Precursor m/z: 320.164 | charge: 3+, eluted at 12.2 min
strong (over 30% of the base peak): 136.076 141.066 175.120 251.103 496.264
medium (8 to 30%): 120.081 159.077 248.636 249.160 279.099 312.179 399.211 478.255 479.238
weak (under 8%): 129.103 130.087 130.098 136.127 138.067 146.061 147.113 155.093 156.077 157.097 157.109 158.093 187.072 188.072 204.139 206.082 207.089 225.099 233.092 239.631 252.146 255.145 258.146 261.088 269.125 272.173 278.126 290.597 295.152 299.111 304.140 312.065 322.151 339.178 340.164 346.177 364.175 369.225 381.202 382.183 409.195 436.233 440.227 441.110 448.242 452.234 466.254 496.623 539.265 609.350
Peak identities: 175.120 y1 +R, 312.179 y2 +H, 399.211 y3 +S, 496.264 y4 +P, 248.636 y4++, 609.350 y5 +I, 187.072 b2 +AD, 157.109 y1-H2O, 158.093 y1-NH3, 295.152 y2-NH3, 381.202 y3-H2O, 382.183 y3-NH3, 478.255 y4-H2O, 479.238 y4-NH3, 239.631 y4-H2O++, 159.077 a2, 207.089 internal SH-H2O, 225.099 internal SH, 251.103 internal DY-CO, 279.099 internal DY, 304.140 internal PSH-H2O, 322.151 internal PSH, 136.076 Imm-Y
Interpretation: ADYIPSHR (very high, 99%)
Mods: none
Explained intensity: 73%
Backbone bonds with an ion: 6 of 7
Protein: Tyrosine-protein phosphatase non-receptor type 14 (PTPN14, Q15678)
Residues: 423-430
Organism: Homo sapiens
Neutral mass: 957.470 Da
Order not shown by the fragments: A1-D2

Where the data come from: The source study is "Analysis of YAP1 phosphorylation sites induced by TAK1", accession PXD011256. This sample is of Homo sapiens origin. The sample: strain: HEK293T; material: cells; genotype: Flag-YAP with HA-TAK1 kinase-dead overexpression; extract: anti-Flag immunoprecipitate (YAP). Digestion protease: trypsin. Instrument = LTQ Orbitrap Elite; fragmentation = HCD.